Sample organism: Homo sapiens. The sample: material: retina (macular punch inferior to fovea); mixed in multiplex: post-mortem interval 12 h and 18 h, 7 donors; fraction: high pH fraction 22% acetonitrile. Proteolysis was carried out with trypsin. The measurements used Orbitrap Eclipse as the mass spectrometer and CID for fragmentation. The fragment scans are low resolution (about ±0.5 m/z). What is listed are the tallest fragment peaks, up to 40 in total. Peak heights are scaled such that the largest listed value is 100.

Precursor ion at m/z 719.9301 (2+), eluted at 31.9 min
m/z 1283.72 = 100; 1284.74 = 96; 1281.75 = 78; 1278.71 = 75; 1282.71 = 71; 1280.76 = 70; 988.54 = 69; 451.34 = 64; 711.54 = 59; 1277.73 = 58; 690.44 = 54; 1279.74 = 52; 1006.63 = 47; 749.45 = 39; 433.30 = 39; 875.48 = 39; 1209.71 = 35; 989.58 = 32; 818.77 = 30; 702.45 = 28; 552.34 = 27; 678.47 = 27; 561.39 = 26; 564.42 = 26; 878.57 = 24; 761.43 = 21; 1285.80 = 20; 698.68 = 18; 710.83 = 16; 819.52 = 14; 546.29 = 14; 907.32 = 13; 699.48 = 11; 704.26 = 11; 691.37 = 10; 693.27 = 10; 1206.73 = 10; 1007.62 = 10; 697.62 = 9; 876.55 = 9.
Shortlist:
1) [TMTpro]-QQEANLK[TMTpro] (high)
Modified residues: a TMTpro tag on the N-terminus and a TMTpro tag on K7 | Formula: C50[13C]14H109N13[15N]4O19 | Calculated monoisotopic mass: 1437.8437 Da | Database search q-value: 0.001 | Protein: G patch domain-containing protein 11 (GPATCH11, Q8N954) | Position in protein: 65-71 | Species: Homo sapiens | Measured neutral mass: 1437.846 Da | Residues the ladder does not order: none
Peaks accounted for:
433.30 b1
451.34 y1
561.39 b2
564.42 y2
678.47 y3
690.44 b3
691.37 b3 M+1
710.83 parent-H2O(2+)
749.45 y4
761.43 b4
875.48 b5
876.55 b5 M+1
878.57 y5
988.54 b6
989.58 b6 M+1
1006.63 y6
1007.62 y6 M+1